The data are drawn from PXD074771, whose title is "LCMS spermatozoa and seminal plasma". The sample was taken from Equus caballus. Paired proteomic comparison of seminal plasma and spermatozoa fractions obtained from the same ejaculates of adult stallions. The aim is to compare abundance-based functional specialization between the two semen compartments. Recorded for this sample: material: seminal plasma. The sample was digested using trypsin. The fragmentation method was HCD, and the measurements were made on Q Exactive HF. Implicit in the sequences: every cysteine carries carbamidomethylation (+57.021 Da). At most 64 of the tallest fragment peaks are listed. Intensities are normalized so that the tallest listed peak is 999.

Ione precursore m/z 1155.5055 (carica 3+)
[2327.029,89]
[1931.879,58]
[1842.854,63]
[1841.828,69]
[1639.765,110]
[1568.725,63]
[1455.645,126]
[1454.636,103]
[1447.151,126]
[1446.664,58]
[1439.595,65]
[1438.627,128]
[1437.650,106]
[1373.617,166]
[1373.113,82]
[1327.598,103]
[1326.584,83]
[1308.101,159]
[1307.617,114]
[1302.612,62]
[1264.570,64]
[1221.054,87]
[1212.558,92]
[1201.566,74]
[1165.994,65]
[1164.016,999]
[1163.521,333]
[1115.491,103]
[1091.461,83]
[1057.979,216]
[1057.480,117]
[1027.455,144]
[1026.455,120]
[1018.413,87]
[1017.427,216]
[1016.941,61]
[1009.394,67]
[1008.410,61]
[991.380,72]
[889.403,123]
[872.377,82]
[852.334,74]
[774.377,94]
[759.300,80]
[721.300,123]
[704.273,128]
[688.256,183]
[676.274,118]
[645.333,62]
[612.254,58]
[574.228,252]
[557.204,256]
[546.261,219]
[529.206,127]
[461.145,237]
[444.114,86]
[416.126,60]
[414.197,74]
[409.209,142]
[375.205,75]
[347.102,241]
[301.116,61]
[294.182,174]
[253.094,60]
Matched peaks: 253.094 int. HD, 294.182 y2, 301.116 int. GEN, 347.102 b3, 375.205 int. NLF, 409.209 y3, 414.197 int. GENL, 444.114 b4-NH3, 461.145 b4, 546.261 y4, 557.204 b5-NH3, 574.228 b5, 645.333 y5, 704.273 b6-NH3, 721.300 b6, 774.377 y6, 852.334 b7, 872.377 y7-NH3, 889.403 y7, 1008.410 b9-H2O, 1009.394 b9-NH3, 1026.455 y8, 1027.455 y8 iso1, 1057.979 y17²⁺, 1163.521 y19²⁺, 1212.558 y9, 1326.584 y10, 1327.598 y10 iso1, 1437.650 y24-NH3²⁺, 1438.627 y11-NH3, 1455.645 y11, 1568.725 y12, 1639.765 y13, 1841.828 y15
Candidates, best first:
1. CGENLFMSSIPNSWSDAIQ(deam)NWHDEVHDFK	medium
2. CGENLFMSSIPNSWSDAIQN(deam)WHDEVHDFK	very low
3. CGENLFMSSIPN(deam)SWSDAIQNWHDEVHDFK	very low
The doubt is over which residue is modified.